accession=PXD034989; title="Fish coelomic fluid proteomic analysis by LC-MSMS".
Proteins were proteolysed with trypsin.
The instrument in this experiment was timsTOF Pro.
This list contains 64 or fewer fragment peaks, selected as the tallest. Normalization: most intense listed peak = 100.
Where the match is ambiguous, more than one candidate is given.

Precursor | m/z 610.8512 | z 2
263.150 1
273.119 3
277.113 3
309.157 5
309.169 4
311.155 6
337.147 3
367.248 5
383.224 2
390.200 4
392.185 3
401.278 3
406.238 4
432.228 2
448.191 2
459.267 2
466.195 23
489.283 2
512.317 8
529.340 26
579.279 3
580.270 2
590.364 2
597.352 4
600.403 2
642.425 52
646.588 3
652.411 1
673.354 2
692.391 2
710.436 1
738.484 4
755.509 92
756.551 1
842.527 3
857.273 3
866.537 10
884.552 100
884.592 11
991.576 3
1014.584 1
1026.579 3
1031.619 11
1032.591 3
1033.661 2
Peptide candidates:
1. (ac)-M(ox)YILIATPIK	very likely
Precursor mass error: -0.6 ppm
Matched intensity: 43%
Bond coverage: 3 of 9
Protein match: Multidrug resistance-associated protein 4 (ABCC4, A0A674EYA3)
Position in protein: 1-10
Precursor neutral mass: 1219.688 Da
Annotated peaks: y7 at 755.509, y6 at 642.425, y5 at 529.340, y5-NH3 at 512.317, y7-NH3 at 738.484, b4 at 579.279, b3-H2O at 448.191